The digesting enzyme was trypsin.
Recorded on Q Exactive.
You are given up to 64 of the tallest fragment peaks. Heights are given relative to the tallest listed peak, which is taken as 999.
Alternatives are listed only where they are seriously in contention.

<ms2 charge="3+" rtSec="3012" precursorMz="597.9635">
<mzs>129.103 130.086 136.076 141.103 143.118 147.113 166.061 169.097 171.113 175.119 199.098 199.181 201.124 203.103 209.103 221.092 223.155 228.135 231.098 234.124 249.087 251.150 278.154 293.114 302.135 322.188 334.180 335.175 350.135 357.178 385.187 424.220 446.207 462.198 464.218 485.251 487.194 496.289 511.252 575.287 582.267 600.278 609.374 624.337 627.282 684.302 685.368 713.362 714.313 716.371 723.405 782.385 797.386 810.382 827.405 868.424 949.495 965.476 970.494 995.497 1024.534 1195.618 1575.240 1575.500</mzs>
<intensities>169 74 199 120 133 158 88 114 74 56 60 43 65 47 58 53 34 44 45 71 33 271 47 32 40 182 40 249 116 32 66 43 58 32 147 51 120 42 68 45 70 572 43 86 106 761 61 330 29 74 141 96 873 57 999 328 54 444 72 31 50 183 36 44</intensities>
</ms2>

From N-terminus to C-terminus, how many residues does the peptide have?
Length: 16 residues.

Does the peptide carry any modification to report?
No modification to report.

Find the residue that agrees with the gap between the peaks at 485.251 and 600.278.
The separation is 115.027, consistent with aspartate (D) at residue mass 115.027.

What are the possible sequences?
IHAYDLNPALGYEGMK
Certainty: 0.99

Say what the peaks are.
y1-H2O at 129.10 | y1-NH3 at 130.09 | imm(Y) at 136.08 | PA-CO internal at 141.10 | LG-CO internal at 143.12 | y1 at 147.11 | PA internal at 169.10 | LG internal at 171.11 | HA internal at 209.10 | GY internal at 221.09 | a2 at 223.16 | LN internal at 228.14 | b4-H2O^2 at 234.12 | b2 at 251.15 | y2 at 278.15 | YE internal at 293.11 | b3 at 322.19 | y3 at 335.18 | AYD internal at 350.14 | y4-H2O at 446.21 | y4 at 464.22 | b4 at 485.25 | HAYD internal at 487.19 | b5-H2O at 582.27 | b5 at 600.28 | y5 at 627.28 | y6 at 684.30 | a6 at 685.37 | b6 at 713.36 | y7 at 797.39 | b7-NH3 at 810.38 | b7 at 827.41 | y8 at 868.42 | y9 at 965.48 | b9 at 995.50

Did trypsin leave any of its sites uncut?
No site was missed.

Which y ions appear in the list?
y1, y2, y3, y4, y5, y6, y7, y8 and y9.

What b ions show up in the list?
b2, b3, b4, b5, b6, b7 and b9.